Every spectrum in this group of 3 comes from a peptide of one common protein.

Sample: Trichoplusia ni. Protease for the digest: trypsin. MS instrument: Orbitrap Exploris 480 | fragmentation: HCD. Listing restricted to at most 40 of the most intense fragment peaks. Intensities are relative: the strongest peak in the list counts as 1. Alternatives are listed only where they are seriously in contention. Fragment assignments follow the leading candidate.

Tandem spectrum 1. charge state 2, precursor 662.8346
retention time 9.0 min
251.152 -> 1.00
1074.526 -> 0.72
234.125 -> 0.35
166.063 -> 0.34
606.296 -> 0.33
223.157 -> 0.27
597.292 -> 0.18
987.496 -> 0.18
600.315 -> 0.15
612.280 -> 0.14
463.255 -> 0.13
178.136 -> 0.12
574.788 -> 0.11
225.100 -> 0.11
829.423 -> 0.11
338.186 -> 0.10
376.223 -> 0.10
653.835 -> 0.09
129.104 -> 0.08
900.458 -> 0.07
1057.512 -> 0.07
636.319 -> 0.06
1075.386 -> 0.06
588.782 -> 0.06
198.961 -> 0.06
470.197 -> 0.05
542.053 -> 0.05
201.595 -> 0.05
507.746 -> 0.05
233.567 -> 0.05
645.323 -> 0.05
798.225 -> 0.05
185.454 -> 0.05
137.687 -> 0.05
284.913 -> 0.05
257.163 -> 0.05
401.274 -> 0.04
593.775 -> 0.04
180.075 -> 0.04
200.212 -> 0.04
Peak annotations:
y3 376.223
y4 463.255
y5 600.315
y7 829.423
y8 900.458
y9 987.496
y10 1074.526
y11^2 606.296
b2 251.152
b3 338.186
y1-H2O 129.104
y2-H2O 257.163
a2 223.157
prec-H2O^2 653.835
HS internal 225.100
Shortlist:
1) LHSSATQHSTQK (confidence 0.99)

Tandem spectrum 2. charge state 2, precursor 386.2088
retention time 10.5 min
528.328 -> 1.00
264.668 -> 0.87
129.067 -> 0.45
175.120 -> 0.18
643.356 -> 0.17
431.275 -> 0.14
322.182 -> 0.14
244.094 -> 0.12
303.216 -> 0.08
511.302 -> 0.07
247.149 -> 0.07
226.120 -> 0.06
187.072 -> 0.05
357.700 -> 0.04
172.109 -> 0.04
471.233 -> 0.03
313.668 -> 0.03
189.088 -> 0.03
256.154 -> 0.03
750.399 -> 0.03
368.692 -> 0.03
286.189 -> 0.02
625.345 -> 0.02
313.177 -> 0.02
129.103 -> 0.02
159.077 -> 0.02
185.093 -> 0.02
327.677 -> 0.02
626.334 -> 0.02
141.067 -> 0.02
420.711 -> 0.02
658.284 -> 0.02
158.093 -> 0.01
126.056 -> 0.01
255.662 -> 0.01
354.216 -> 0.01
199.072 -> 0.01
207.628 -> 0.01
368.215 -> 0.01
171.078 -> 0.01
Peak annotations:
y1 175.120
y2 303.216
y3 431.275
y4 528.328
y4^2 264.668
y5 643.356
y5^2 322.182
y6^2 357.700
b2 129.067
b3 244.094
y1-NH3 158.093
y2-NH3 286.189
y4-NH3 511.302
y4-NH3^2 256.154
y5-H2O 625.345
y5-NH3 626.334
y5-H2O^2 313.177
y5-NH3^2 313.668
AD-CO internal 159.077
AD internal 187.072
PQ internal 226.120
PQK internal 354.216
Shortlist:
1) GADPQKR (confidence 0.99)

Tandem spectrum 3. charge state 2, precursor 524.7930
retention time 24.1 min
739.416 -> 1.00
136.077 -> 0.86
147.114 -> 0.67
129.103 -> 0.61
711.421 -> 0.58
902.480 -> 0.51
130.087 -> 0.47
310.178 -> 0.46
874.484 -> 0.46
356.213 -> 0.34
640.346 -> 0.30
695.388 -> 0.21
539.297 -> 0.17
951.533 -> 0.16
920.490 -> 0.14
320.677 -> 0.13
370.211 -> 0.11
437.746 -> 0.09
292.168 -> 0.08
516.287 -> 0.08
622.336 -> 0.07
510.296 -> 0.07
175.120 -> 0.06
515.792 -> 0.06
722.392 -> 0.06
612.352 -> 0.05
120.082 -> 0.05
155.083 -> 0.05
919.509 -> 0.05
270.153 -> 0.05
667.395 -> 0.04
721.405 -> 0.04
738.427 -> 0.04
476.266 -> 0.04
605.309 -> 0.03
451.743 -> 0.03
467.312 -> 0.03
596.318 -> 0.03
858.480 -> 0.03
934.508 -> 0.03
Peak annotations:
y1 147.114
y2 310.178
y4 510.296
y8 951.533
y8^2 476.266
b2 155.083
b5 539.297
b5^2 270.153
b6 640.346
b6^2 320.677
b7 739.416
b7^2 370.211
b8 902.480
b8^2 451.743
y1-H2O 129.103
y1-NH3 130.087
y2-H2O 292.168
y8-NH3 934.508
b6-H2O 622.336
b7-H2O 721.405
b7-NH3 722.392
a6 612.352
a7 711.421
a8 874.484
prec-H2O^2 515.792
prec-NH3^2 516.287
immonium Y 136.077
Shortlist:
1) PGLRDTVYK (confidence 0.99)

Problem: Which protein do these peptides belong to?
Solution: Single-stranded DNA-binding protein, mitochondrial (LOC113508427, A0A7E5X262).

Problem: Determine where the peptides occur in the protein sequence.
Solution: LHSSATQHSTQK (20-31), GADPQKR (46-52), PGLRDTVYK (91-99).

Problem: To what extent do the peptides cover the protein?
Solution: Coverage 19% (28/146 residues).